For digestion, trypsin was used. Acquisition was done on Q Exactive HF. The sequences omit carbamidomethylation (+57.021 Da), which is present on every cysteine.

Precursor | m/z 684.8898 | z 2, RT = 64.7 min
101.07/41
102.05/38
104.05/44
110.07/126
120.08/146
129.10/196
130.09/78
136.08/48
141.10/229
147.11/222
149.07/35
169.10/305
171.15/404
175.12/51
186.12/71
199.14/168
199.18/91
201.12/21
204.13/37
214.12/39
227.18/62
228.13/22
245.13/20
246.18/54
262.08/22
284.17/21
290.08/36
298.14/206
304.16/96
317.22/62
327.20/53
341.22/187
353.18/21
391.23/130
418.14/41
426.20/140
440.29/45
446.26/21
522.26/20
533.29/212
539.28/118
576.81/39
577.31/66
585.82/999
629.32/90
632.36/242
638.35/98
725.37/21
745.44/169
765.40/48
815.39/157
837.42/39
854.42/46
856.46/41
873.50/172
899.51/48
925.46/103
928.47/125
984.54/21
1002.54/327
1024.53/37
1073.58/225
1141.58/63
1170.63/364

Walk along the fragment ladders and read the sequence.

The precursor is at m/z 684.8898, its charge is 2+, and its neutral mass is 1367.765 Da.

We read the y series from the C-terminus, starting from water plus a proton (19.018):
y1 147.11: +128.09 = K
y2 246.18: +99.07 = V
y3 317.22: +71.04 = A
y4 446.26: +129.04 = E
y5 533.29: +87.03 = S
y6 632.36: +99.07 = V
y7 745.44: +113.08 = L/I
y8 873.50: +128.06 = Q
y9 1002.54: +129.04 = E
y10 1073.58: +71.04 = A
y11 1170.63: +97.05 = P
From the final y ion to the full peptide (MH+): 198.14 = possibly V + V

What the steps support is (198.14 Da)PAEQLVSEAVK; they leave the rest open. Read L as L or I.

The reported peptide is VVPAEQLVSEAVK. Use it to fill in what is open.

198.14 = VV (calculated 198.137)
The whole peptide comes to 1367.766 Da, against 1367.765 measured.

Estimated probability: 99%
Peak labels: y11++ (585.82), a2+ (171.15), y11+ (1170.63), y9+ (1002.54), int(PA) (169.10), y6+ (632.36), int(PA-CO) (141.10), y10+ (1073.58), y1+ (147.11), y5+ (533.29), int(PAE) (298.14), y1-H2O+ (129.10), int(QLV) (341.22), y8+ (873.50), y7+ (745.44), b2+ (199.14), int(PAEQ) (426.20), int(PAEQL) (539.28), int(PAEQLV) (638.35), y1-NH3+ (130.09), y11-NH3++ (577.31), y3+ (317.22), y2+ (246.18), immonium Q (101.07), y11-H2O++ (576.81), immonium E (102.05), y4+ (446.26)